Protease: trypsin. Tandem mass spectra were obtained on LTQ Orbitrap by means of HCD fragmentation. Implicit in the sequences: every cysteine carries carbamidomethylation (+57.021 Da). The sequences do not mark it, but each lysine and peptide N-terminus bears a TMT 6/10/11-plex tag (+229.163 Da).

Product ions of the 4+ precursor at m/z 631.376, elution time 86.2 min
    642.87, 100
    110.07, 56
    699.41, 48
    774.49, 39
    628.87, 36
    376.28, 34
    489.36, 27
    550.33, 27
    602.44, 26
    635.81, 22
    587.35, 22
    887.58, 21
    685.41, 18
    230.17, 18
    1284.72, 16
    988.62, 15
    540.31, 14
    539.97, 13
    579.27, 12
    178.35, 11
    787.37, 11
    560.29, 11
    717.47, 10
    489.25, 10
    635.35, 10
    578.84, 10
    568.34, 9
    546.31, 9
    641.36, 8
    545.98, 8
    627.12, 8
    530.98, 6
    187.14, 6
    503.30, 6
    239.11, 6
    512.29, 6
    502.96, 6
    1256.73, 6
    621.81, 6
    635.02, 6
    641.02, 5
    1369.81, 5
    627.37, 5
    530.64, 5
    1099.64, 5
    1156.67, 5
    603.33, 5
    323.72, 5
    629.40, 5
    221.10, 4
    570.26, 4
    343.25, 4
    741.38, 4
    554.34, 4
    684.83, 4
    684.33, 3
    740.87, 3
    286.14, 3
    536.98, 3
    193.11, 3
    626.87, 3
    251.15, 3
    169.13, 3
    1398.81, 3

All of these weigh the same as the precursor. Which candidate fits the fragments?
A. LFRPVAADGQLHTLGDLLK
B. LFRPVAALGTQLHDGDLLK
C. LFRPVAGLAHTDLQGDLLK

Candidate A, LFRPVAADGQLHTLGDLLK. The b and y ions that match come to 19 for A, 8 for B and 9 for C.

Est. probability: 0.99
Ion assignments: 376.28 y1, 489.36 y2, 602.44 y3, 717.47 y4, 774.49 y5, 887.58 y6, 988.62 y7, 343.25 b1, 323.72 b3++, 1099.64 b8, 550.33 b8++, 1156.67 b9, 578.84 b9++, 1284.72 b10, 642.87 b10++, 699.41 b11++, 512.29 b12+++, 545.98 b13+++, 641.02 b16+++, 554.34 y8-H2O++, 629.40 b3-NH3, 1256.73 a10, 626.87 prec-H2O++++, 627.12 prec-NH3++++, 221.10 internal HT-H2O, 239.11 internal HT, 251.15 internal LH, 286.14 internal LGD, 110.07 immonium H, 230.17 whole tag, 546.31 b13+++ isotope, 627.37 prec-NH3++++ isotope, 641.36 b16+++ isotope